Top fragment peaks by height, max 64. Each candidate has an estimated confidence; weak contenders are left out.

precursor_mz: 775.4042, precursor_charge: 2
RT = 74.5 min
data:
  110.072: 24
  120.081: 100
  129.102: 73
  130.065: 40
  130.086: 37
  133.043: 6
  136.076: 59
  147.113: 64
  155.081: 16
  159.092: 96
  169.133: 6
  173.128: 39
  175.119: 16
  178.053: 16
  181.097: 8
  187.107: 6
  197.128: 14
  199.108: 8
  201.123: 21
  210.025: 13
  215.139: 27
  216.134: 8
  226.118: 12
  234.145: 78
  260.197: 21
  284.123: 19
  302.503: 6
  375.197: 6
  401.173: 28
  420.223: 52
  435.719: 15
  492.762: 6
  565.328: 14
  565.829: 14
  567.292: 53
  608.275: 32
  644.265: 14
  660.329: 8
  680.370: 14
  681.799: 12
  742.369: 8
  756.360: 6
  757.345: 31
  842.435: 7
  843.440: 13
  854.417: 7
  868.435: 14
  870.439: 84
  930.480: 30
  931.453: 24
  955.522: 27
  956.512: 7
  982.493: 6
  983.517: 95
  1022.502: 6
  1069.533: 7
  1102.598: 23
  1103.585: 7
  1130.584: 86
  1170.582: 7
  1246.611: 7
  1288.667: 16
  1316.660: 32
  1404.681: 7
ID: RQ[Deamidated]DNEILIFWSK (95%)
PTMs: deamidation on Q2
Formula: C71H108N18O21
Theoretical neutral mass: 1548.7936 Da
Precursor mass error: +0.1 ppm
Cleavages seen: 8 of 11
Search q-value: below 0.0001
Explained peaks:
120.08: Imm-F
159.09: Imm-W
983.52: b8
1130.58: b9
870.44: b7
234.15: y2
129.10: y1-H2O
147.11: y1
567.29: y4
420.22: y3
130.09: y1-NH3
1316.66: b10
757.35: b6
401.17: b3
955.52: a8
1288.67: a10
435.72: b7^2+
680.37: y5
644.27: b5
216.13: y2-H2O
842.44: a7

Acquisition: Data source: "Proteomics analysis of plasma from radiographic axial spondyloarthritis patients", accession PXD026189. Sample origin: Homo sapiens. Plasma depleted of six abundant proteins (Hu6 affinity cartridge), short SDS-PAGE migration, single band excised, trypsin digestion, label-free LC-MS/MS on Q Exactive HF. Experimental condition: material: depleted plasma; treatment: adalimumab; clinical group: axial spondyloarthritis, non-responder. The protease used was trypsin. The instrument was Q Exactive HF.